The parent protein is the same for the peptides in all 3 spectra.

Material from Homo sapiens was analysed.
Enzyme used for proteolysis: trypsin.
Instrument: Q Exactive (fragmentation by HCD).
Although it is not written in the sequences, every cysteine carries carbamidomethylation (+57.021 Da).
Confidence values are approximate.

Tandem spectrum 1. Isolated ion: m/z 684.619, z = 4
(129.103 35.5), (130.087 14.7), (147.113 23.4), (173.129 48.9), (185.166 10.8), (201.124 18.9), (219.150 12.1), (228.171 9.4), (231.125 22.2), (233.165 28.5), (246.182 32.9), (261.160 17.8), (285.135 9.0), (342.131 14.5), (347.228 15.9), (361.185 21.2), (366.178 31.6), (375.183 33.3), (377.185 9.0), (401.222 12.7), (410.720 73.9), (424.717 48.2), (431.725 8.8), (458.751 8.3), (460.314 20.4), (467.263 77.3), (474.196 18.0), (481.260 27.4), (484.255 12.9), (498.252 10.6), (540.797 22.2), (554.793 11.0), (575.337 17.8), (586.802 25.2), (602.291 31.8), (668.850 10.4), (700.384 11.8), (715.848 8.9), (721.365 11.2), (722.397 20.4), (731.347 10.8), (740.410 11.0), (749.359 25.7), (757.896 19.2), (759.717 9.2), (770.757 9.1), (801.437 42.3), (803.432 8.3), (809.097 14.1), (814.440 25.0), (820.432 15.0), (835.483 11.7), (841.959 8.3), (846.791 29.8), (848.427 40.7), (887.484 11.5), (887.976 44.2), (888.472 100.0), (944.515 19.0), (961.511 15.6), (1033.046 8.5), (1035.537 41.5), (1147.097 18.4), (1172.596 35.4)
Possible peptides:
* SDRDKFVIFLDVKHFSPEDLTVK (0.99)
Interpreted peaks: y1-H2O = 129.103 | y1-NH3 = 130.087 | y1 = 147.113 | TV-CO internal = 173.129 | TV internal = 201.124 | y2-H2O = 228.171 | IF-CO internal = 233.165 | y2 = 246.182 | IF internal = 261.160 | HF internal = 285.135 | PED internal = 342.131 | y3 = 347.228 | b6-H2O++ = 366.178 | b6++ = 375.183 | y7++ = 401.222 | b7++ = 424.717 | y4 = 460.314 | y12+++ = 467.263 | b4 = 474.196 | b8++ = 481.260 | b9++ = 554.793 | y5 = 575.337 | y10++ = 586.802 | b5 = 602.291 | b11++ = 668.850 | y12++ = 700.384 | a6 = 721.365 | b6-H2O = 731.347 | b6 = 749.359 | y13++ = 757.896 | y7 = 801.437 | y14++ = 814.440 | a7 = 820.432 | b14-H2O++ = 841.959 | b7 = 848.427 | y15++ = 887.976 | y8 = 888.472 | y16++ = 944.515 | b8 = 961.511 | y9 = 1035.537 | y10 = 1172.596

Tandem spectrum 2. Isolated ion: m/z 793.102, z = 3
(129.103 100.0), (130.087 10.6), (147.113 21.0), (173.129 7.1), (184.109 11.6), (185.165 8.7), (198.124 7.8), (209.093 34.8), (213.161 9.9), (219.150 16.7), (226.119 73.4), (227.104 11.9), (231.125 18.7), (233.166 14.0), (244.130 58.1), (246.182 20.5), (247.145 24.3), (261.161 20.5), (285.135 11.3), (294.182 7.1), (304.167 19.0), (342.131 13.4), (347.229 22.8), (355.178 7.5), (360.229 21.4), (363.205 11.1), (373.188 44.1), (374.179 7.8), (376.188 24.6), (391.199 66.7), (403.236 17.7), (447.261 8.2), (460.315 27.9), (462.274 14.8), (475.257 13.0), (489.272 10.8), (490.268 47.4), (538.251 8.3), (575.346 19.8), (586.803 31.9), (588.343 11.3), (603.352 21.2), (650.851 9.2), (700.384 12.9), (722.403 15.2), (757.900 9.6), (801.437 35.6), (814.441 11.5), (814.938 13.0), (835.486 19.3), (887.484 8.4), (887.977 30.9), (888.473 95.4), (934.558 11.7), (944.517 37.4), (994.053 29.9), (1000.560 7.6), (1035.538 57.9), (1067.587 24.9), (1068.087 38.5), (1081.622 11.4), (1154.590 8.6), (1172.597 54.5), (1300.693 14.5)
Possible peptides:
* DKFVIFLDVKHFSPEDLTVK (0.99)
Interpreted peaks: y1-H2O = 129.103 | y1-NH3 = 130.087 | y1 = 147.113 | VI-CO internal = 185.165 | VI internal = 213.161 | FV-CO internal = 219.150 | b2-H2O = 226.119 | b2-NH3 = 227.104 | IF-CO internal = 233.166 | b2 = 244.130 | y2 = 246.182 | FV internal = 247.145 | IF internal = 261.161 | HF internal = 285.135 | PED internal = 342.131 | y3 = 347.229 | FVI internal = 360.229 | a3 = 363.205 | b3-H2O = 373.188 | FLD internal = 376.188 | b3 = 391.199 | y4 = 460.315 | a4 = 462.274 | FLDV internal = 475.257 | IFLD internal = 489.272 | b4 = 490.268 | y5 = 575.346 | y10++ = 586.803 | b5 = 603.352 | y11++ = 650.851 | y12++ = 700.384 | y13++ = 757.900 | y7 = 801.437 | y14++ = 814.441 | y14++ isotope = 814.938 | y15++ = 887.977 | y8 = 888.473 | y16++ = 944.517 | y17++ = 994.053 | y9 = 1035.538 | y18++ = 1067.587 | y18++ isotope = 1068.087 | y10-H2O = 1154.590 | y10 = 1172.597 | y11 = 1300.693

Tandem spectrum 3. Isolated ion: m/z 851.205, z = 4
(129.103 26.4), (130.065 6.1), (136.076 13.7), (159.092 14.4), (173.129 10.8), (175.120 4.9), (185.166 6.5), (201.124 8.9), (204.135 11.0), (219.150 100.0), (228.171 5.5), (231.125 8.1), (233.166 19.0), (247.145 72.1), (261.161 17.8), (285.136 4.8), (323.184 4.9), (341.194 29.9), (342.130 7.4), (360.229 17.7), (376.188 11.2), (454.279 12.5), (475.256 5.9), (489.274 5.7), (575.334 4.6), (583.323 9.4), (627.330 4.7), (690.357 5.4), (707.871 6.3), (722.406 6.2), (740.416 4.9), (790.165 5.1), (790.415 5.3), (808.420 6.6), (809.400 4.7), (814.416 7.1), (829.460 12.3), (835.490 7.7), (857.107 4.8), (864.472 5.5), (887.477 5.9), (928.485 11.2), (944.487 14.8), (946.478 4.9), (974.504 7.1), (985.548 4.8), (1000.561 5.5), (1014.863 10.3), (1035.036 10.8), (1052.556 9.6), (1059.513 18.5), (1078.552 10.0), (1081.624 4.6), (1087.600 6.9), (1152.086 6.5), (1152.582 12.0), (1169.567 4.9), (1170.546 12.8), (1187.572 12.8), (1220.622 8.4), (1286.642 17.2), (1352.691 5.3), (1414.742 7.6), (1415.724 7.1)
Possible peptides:
* FVIFLDVKHFSPEDLTVKVQDDFVEIHGK (0.99)
Interpreted peaks: y1-H2O = 129.103 | TV-CO internal = 173.129 | TV internal = 201.124 | y2 = 204.135 | a2 = 219.150 | VK internal = 228.171 | IF-CO internal = 233.166 | b2 = 247.145 | IF internal = 261.161 | HF internal = 285.136 | y3-H2O = 323.184 | y3 = 341.194 | PED internal = 342.130 | b3 = 360.229 | FLD internal = 376.188 | y4 = 454.279 | FLDV internal = 475.256 | IFLD internal = 489.274 | y5 = 583.323 | y18+++ = 690.357 | y12++ = 707.871 | y7 = 829.460 | y15++ = 864.472 | y8 = 944.487 | y26+++ = 1014.863 | y18++ = 1035.036 | y27+++ = 1052.556 | y9 = 1059.513 | y19++ = 1078.552 | b9-H2O = 1081.624 | y20++ = 1152.086 | y20++ isotope = 1152.582 | y10-H2O = 1169.567 | y10-NH3 = 1170.546 | y10 = 1187.572 | y21++ = 1220.622 | y11 = 1286.642 | y12 = 1414.742

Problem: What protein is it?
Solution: Alpha-crystallin A chain (CRYAA, P02489).

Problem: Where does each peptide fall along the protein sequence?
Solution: SDRDKFVIFLDVKHFSPEDLTVK (66-88), DKFVIFLDVKHFSPEDLTVK (69-88), FVIFLDVKHFSPEDLTVKVQDDFVEIHGK (71-99).

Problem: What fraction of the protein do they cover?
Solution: The coverage comes to 34 of 173 residues, or 20%.